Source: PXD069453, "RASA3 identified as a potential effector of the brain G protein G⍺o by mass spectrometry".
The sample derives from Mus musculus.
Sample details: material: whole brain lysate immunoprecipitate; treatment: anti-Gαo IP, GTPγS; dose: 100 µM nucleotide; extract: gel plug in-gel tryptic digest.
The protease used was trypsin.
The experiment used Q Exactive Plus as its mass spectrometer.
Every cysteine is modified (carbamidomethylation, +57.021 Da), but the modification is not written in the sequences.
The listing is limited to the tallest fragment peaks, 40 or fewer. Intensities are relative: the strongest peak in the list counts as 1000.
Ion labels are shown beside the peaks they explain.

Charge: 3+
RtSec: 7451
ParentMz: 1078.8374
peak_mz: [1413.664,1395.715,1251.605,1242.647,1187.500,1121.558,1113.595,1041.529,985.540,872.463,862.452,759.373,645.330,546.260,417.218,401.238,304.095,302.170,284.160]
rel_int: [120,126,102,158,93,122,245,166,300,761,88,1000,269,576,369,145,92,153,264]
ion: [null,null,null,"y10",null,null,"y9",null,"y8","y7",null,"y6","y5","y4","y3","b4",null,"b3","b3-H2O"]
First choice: TSLVASQDCTPLGSNMSDQEQLLNVENQR (0.90)
PTMs: only the fixed ones; Molecular formula: C130H216N40O52S2; Calculated mass: 3233.4929 Da; Error: -0.8 ppm; Bonds covered: 10 of 28; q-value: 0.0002; From protein: Supervillin (Svil, Q8K4L3); Precursor neutral mass: 3233.490 Da; Order not fixed by the main ion series: T1-L3, A5-Q19, N27-R29